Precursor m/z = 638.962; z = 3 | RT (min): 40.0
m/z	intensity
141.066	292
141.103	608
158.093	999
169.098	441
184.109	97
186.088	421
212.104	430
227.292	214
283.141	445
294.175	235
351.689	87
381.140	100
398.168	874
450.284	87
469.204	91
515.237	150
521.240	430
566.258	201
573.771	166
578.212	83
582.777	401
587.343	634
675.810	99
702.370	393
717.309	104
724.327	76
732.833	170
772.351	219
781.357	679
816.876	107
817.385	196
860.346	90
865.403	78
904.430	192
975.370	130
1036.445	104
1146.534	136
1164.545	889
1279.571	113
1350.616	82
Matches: {"NAPAPNADPYSDN[+0.9840]HFRK": 0.99}
Modified residues: deamidation on N13
Elemental formula: C83H119N25O28
Monoisotopic mass: 1913.8656 Da
Share of listed intensity explained: 84%
Source protein: Phragmoplastin DRP1C (DRP1C, Q8LF21)
Residues: 509-525
Taxon: Arabidopsis thaliana
Residues the ladder does not order: N1-A2, P9-Y10, S11-D12, F15-K17
Assigned peaks: 158.093 = a2 | 1164.545 = y9 | 398.168 = int. PNAD | 781.357 = y13^2 | 587.343 = y4 | 141.103 = int. AP-28 | 283.141 = b3 | 169.098 = int. AP | 212.104 = int. PN | 186.088 = b2 | 582.777 = y9^2 | 702.370 = y5 | 294.175 = y4^2 | 772.351 = y13-18^2 | 566.258 = int. PAPNAD | 817.385 = y14^2 isotope | 904.430 = y7 | 732.833 = y12^2 | 573.771 = y9-18^2 | 1146.534 = y9-18 | 1279.571 = y10 | 816.876 = y14^2 | 675.810 = y11^2 | 184.109 = int. PN-28 | 351.689 = y5^2 | 450.284 = y3 | 578.212 = int. PYSDN[+0.9840] | 1350.616 = y11 | 865.403 = y15^2

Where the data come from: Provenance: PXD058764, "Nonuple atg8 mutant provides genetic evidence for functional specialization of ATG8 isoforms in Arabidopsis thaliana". The sample derives from Arabidopsis thaliana. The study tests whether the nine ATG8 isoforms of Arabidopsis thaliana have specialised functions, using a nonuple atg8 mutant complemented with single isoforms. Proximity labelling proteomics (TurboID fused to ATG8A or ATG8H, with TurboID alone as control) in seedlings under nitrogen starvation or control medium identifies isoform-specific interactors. Protein digestion was performed with trypsin. Spectra were acquired by HCD fragmentation; the instrument was Orbitrap Exploris 480.